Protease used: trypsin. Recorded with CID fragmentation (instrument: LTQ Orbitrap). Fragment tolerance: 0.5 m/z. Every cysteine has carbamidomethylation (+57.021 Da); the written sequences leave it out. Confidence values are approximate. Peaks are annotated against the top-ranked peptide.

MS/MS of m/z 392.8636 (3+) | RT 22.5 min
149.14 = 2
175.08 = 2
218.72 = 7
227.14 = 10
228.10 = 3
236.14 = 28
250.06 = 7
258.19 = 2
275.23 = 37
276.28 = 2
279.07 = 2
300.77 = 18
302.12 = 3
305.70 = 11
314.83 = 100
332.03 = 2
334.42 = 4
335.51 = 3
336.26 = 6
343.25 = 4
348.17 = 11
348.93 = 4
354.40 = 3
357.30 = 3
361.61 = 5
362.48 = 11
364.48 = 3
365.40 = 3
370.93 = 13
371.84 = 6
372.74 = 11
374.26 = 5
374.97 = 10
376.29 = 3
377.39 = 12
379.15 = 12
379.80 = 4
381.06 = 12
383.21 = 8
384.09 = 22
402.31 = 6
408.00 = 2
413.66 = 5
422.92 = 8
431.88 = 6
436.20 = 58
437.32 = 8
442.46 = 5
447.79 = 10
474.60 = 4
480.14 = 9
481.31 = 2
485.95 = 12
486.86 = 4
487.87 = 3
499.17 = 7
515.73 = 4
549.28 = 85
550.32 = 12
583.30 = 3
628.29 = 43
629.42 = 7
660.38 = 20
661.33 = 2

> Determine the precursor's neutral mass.
1175.569 Da, from (m/z − 1.00728) × 3.

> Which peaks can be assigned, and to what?
275.23 y4++, 305.70 b5-H2O++, 314.83 b5++, 374.26 a3+, 402.31 b3+, 422.92 y7-H2O++, 436.20 y3+, 437.32 y3+ isotope, 499.17 b4+, 549.28 y4+, 550.32 y4+ isotope, 628.29 b5+, 629.42 b5+ isotope

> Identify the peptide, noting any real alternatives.
KWSPELCEK - 99%

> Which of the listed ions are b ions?
b3, b4 and b5.

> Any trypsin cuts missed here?
Number missed: 1, directly after K1.

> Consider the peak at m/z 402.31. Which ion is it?
m/z 402.31 is b3+: the first 3 residues (KWS), charge 1+.